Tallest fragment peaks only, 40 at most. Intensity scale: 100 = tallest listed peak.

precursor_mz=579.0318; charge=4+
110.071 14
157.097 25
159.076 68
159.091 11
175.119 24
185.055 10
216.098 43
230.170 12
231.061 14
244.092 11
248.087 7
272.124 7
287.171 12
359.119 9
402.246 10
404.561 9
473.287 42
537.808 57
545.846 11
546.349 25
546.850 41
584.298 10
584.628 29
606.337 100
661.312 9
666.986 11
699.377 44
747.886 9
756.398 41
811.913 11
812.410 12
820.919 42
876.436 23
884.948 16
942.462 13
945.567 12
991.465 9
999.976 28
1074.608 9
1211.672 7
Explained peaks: 175.119 y1, 402.246 y3, 945.567 y6, 473.287 y6(2+), 1074.608 y7, 537.808 y7(2+), 1211.672 y8, 606.337 y8(2+), 404.561 y8(3+), 699.377 y9(2+), 756.398 y10(2+), 820.919 y11(2+), 884.948 y12(2+), 942.462 y13(2+), 999.976 y14(2+), 666.986 y14(3+), 159.076 b2, 216.098 b3, 747.886 y10-NH3(2+), 811.913 y11-H2O(2+), 812.410 y11-NH3(2+), 876.436 y12-NH3(2+), 991.465 y14-NH3(2+), 157.097 internal-GV, 231.061 internal-DD, 244.092 internal-DQ, 272.124 internal-GVD, 359.119 internal-DDQ, 110.071 imm. H, 159.091 imm. W, 230.170 intact tag
Peptide candidates:
#1 SAGVDDQENWHEGK(tmt)ENIR (99%)
Mods: a TMT 6/10/11-plex tag on K14
Monoisotopic mass: 2312.0984 Da
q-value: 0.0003
Source protein: Cytosol aminopeptidase (Lap3, Q9CPY7)
Organism: Mus musculus
Stretches of unproven order: S1-A2, G13-E15, N16-I17

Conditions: Taxonomy: Mus musculus. Conditions of this sample: strain: C57BL/6N; sex: male and female mixed in TMT set. Digested with trypsin. Tandem mass spectra were obtained on Orbitrap Exploris 240 by means of HCD fragmentation.